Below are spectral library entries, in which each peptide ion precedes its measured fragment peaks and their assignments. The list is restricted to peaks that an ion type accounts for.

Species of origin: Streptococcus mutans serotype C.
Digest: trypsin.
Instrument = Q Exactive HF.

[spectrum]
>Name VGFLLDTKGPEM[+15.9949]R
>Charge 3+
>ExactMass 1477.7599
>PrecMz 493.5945
mz	abundance	annotation
120.081	1000	imm. F
129.102	463	a2
157.097	126	b2
158.092	30	y1-NH3
175.119	98	y1
177.102	122	GF-CO internal
199.181	91	LL-CO internal
205.097	179	GF internal
227.175	36	LL internal
229.118	38	LD internal
230.149	102	TK internal
233.164	144	FL-CO internal
258.156	120	y2-CH4SO
261.158	86	FL internal
304.167	113	b3
318.180	168	GFL internal
322.153	48	y2
342.203	34	LLD internal
417.709	100	y7^2
484.251	51	y4-CH4SO
499.765	41	y9-CH4SO^2
500.269	42	y9-CH4SO^2+i
531.767	99	y9^2
541.273	424	y5-CH4SO
548.250	128	y4
605.271	513	y5
658.353	55	y12-CH4SO^2
669.368	56	y6-CH4SO
690.349	41	y12^2
733.363	100	y6
770.413	176	y7-CH4SO
834.414	109	y7
885.439	261	y8-CH4SO
949.457	157	y8
998.521	129	y9-CH4SO
1062.518	48	y9
Estimated confidence: 99%

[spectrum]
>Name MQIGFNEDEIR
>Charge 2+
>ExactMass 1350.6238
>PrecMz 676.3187
mz	abundance	annotation
101.071	41	imm. Q
104.053	631	imm. M
120.081	151	imm. F
175.119	151	y1
243.080	152	b2-NH3
260.106	702	b2
288.202	199	y2
417.245	75	y3
532.273	61	y4
661.308	61	y5
775.351	168	y6
922.415	160	y7
979.447	1000	y8
1092.527	727	y9
1203.551	59	y10-NH3
Estimated confidence: 99%